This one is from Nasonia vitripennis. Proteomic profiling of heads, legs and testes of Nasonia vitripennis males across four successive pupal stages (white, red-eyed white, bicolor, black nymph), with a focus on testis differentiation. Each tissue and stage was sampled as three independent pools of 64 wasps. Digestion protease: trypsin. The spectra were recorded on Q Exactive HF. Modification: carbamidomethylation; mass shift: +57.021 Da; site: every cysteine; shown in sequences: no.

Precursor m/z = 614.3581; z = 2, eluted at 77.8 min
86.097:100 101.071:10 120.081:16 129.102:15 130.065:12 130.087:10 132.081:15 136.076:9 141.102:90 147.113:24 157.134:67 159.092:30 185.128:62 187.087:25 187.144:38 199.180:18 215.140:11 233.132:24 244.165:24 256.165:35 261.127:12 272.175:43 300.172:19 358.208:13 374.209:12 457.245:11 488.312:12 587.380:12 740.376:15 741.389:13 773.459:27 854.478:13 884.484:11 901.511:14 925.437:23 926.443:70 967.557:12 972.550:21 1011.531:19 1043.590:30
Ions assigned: 147.113 y1, 488.312 y4, 587.380 y5, 773.459 y6, 901.511 y7, 972.550 y8, 1043.590 y9, 185.128 b2, 256.165 b3, 129.102 y1-18, 130.087 y1-17, 884.484 y7-17, 157.134 a2, 86.097 Imm-L/I, 101.071 Imm-Q, 159.092 Imm-W
ID: ALAAQWVELVK
Conf.: confident, 99%
Other possibilities: -
Modified residues: none
Mass error: -0.5 ppm
Share of listed intensity explained: 46%
Cleavages seen: 7 of 10
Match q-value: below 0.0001
From protein: phenylalanine--tRNA ligase (100124102, A0A7M7G8T4)
Taxon: Nasonia vitripennis
Measured neutral mass: 1226.702 Da
Stretches of unproven order: A1-L2, E8-V10